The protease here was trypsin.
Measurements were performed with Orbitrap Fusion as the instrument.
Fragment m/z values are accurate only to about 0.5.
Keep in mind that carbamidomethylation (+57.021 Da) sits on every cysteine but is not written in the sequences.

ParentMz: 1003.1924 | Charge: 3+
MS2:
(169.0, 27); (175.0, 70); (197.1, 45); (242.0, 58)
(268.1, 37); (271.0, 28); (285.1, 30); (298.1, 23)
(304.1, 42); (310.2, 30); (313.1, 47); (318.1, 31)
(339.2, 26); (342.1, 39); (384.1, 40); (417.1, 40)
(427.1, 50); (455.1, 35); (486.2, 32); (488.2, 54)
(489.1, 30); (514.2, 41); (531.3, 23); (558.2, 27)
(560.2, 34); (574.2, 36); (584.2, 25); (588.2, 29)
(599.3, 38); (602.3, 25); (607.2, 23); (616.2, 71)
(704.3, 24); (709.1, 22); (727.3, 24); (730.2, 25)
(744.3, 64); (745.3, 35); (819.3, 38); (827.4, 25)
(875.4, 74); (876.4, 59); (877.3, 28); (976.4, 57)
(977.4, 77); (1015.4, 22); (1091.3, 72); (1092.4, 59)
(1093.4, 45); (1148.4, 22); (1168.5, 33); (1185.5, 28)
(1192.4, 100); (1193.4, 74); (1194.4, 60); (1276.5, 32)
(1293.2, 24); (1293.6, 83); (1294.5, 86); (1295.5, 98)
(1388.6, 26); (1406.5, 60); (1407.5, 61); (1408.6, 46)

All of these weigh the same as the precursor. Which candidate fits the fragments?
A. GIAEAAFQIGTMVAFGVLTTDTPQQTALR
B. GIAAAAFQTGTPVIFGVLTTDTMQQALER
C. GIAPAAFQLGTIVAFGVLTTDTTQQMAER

Chosen: B (GIAAAAFQTGTPVIFGVLTTDTMQQALER). A count of matched b and y ions gives 4 for A, 21 for B and 5 for C.

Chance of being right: 0.99
Peak annotations: 1192.4 (y10) | 1293.6 (y11) | 875.4 (y7) | 1193.4 (y10 iso1) | 1091.3 (y9) | 616.2 (y5) | 175.0 (y1) | 744.3 (y6) | 1407.5 (y12 iso1) | 1406.5 (y12) | 1092.4 (y9 iso1) | 242.0 (b3) | 976.4 (y8) | 488.2 (y4) | 313.1 (b4) | 304.1 (y2) | 417.1 (y3) | 384.1 (b5) | 455.1 (b6) | 745.3 (y6 iso1) | 1168.5 (b13-NH3) | 1185.5 (b13) | 1388.6 (y12-H2O) | 602.3 (b7) | 584.2 (b7-H2O) | 730.2 (b8) | 704.3 (y12 2+) | 727.3 (y6-NH3)